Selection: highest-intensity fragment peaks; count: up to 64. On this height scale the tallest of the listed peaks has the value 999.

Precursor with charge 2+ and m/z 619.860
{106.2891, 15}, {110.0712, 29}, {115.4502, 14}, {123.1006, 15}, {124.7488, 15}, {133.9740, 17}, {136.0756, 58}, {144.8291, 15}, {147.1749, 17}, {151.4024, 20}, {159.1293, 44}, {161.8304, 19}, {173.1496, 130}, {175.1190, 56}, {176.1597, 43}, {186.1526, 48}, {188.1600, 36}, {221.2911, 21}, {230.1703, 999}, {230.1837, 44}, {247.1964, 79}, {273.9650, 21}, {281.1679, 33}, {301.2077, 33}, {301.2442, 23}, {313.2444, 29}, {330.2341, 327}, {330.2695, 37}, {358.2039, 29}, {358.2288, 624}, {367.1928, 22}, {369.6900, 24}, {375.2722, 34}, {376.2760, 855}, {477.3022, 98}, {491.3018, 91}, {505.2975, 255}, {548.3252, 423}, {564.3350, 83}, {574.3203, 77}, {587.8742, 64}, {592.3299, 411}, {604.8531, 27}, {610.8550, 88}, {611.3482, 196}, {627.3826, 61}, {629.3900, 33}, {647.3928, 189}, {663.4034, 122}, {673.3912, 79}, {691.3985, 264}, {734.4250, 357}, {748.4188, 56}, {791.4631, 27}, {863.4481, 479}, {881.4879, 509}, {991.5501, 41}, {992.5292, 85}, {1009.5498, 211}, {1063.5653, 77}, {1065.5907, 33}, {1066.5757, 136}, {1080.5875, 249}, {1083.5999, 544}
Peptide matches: {"[TMT6plex]-QFSVGDK[TMT6plex]": "99%"}
Matched intensity: 72%
Bonds covered: 6 of 6
Order taken from the database: none
Assigned peaks: 230.1703 [whole tag]; 330.2341 [a1]; 358.2288 [b1]; 376.2760 [y1]; 477.3022 [a2]; 491.3018 [y2]; 505.2975 [b2]; 548.3252 [y3]; 564.3350 [a3]; 574.3203 [b3-H2O]; 592.3299 [b3]; 610.8550 [p-H2O++]; 611.3482 [p-NH3++]; 647.3928 [y4]; 663.4034 [a4]; 673.3912 [b4-H2O]; 691.3985 [b4]; 734.4250 [y5]; 748.4188 [b5]; 863.4481 [b6]; 881.4879 [y6]

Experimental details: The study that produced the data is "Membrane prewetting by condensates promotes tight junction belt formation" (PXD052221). The sample originates from Canis lupus familiaris. Sample conditions: strain: MDCK-II. The protein sample was treated with trypsin for digestion. The instrument was Orbitrap Fusion Lumos.